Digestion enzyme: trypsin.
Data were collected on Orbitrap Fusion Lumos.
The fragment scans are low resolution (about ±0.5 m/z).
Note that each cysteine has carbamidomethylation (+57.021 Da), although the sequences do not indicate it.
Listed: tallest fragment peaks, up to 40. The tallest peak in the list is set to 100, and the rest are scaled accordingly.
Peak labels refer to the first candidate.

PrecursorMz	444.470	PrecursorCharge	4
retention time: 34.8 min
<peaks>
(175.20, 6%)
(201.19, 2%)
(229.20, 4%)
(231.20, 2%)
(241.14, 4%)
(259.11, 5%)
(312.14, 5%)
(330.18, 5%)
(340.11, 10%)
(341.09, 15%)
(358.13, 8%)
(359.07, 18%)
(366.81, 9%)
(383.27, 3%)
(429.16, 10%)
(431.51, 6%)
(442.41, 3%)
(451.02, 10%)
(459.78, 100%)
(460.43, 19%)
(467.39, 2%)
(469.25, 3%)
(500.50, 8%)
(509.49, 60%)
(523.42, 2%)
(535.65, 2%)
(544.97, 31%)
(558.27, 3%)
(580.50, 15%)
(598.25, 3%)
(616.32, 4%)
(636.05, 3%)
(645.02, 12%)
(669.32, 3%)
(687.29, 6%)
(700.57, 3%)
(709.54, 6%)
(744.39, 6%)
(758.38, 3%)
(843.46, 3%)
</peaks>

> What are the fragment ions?
* 175.20 = y(1)
* 366.81 = y(6)++
* 459.78 = y(8)++
* 509.49 = y(9)++
* 544.97 = y(10)++
* 580.50 = y(11)++
* 645.02 = y(12)++
* 709.54 = y(13)++
* 259.11 = b(2)
* 358.13 = b(3)
* 616.32 = b(5)
* 687.29 = b(6)
* 758.38 = b(7)
* 843.46 = y(7)-H2O
* 451.02 = y(8)-H2O++
* 241.14 = b(2)-H2O
* 469.25 = b(4)-H2O
* 598.25 = b(5)-H2O
* 669.32 = b(6)-H2O
* 231.20 = a(2)
* 330.18 = a(3)
* 340.11 = b(3)-H2O or y(9)+++
* 429.16 = b(8)++ or y(3)-NH3

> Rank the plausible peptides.
1. EEVEEAAVGESAKRDR | high, 99%

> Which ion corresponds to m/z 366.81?
At m/z 366.81: y(6)++, corresponding to the last 6 residues (SAKRDR), charge 2+.

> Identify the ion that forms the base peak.
The signal at m/z 459.78 is annotated y(8)++: the last 8 residues (GESAKRDR), charge 2+.

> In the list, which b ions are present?
b2, b3, b5, b6 and b7.